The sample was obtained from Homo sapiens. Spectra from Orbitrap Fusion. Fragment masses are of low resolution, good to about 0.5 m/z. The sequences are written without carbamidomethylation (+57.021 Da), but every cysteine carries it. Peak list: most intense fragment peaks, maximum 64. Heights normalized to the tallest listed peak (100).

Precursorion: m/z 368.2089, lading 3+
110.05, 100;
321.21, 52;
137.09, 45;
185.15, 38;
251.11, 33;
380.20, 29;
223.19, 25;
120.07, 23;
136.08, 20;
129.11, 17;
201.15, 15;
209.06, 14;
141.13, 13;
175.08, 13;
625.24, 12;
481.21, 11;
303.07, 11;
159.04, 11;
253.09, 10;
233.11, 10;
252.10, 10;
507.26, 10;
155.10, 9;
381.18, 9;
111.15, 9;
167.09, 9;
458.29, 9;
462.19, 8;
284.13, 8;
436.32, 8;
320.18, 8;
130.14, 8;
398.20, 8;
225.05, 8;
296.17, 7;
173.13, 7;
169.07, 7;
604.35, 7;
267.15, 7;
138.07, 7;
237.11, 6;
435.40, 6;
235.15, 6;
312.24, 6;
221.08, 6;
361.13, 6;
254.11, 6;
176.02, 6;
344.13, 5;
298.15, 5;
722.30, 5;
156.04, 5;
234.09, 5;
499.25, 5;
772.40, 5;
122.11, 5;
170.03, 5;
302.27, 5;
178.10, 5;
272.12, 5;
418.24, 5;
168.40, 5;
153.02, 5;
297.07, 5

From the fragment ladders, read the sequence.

At charge 3+, a precursor m/z of 368.2089 gives a neutral mass of 1101.605 Da.

From a start of water plus a proton (19.018), the y ions read from the C-terminal end:
y? 185.15: +166.13 = an unassigned stretch
y? 321.21: +136.06 = an unassigned stretch
y? 436.32: +115.11 = D
y? 507.26: +70.94 = A
y? 604.35: +97.09 = P
The last y ion falls 498.26 short of MH+, which corresponds to an unassigned stretch

In the b series, reading runs from the N-terminus and begins at a proton (1.007):
b2 251.11: +250.10 = a gap consistent with H + L/I, or S + Y
b3 398.20: +147.09 = F
b4 499.25: +101.05 = T

Result: <gap 250.10>FTPAD<gap 136.06><gap 166.13>, incomplete where a mass is shown.

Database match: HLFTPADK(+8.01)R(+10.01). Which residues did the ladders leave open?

The gap of 250.10 is HL, calculated 250.143.
The gap of 136.06 is K(+8.01), calculated 136.109.
The gap of 166.13 is R(+10.01), calculated 166.109.
Peptide mass: 1101.605 Da (calculated).

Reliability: secure
What each peak is: 110.05 Imm-H, 321.21 y2, 185.15 y1, 251.11 b2, 380.20 b3-H2O, 223.19 a2, 120.07 Imm-F, 481.21 b4-H2O, 303.07 y5^2+ or y2-H2O, 233.11 b2-H2O, 507.26 y4, 381.18 b3-H2O M+1, 167.09 y1-H2O, 436.32 y3, 398.20 b3, 604.35 y5, 499.25 b4